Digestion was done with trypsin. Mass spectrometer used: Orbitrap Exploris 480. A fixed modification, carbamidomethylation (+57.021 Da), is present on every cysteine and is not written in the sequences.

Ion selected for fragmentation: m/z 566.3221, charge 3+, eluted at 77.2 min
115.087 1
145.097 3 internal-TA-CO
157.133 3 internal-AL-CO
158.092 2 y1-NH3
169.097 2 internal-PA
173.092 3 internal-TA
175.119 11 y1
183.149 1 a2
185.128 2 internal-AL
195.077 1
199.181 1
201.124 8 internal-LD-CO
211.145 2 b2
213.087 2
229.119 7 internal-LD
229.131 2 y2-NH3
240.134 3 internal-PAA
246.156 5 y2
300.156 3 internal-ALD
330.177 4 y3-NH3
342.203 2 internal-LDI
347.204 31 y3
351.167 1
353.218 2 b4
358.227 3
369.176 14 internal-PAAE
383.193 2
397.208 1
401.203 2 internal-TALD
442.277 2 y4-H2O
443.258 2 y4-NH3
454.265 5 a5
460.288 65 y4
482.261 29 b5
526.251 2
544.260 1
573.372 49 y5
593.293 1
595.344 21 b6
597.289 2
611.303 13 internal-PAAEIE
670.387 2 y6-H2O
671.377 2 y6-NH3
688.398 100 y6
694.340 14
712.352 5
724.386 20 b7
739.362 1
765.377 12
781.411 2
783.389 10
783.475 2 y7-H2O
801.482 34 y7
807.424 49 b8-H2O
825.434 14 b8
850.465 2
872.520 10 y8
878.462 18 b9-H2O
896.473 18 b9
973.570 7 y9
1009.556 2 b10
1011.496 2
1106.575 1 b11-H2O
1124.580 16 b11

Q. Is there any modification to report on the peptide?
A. No modifications to list.

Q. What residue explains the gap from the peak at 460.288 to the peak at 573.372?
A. For a gap of 113.084, the match is leucine or isoleucine (L/I), with residue mass 113.084.

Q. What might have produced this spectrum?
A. IPAAEIETALDILTAR
Confidence: 0.98

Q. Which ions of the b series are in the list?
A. b2, b4, b5, b6, b7, b8, b9, b10 and b11.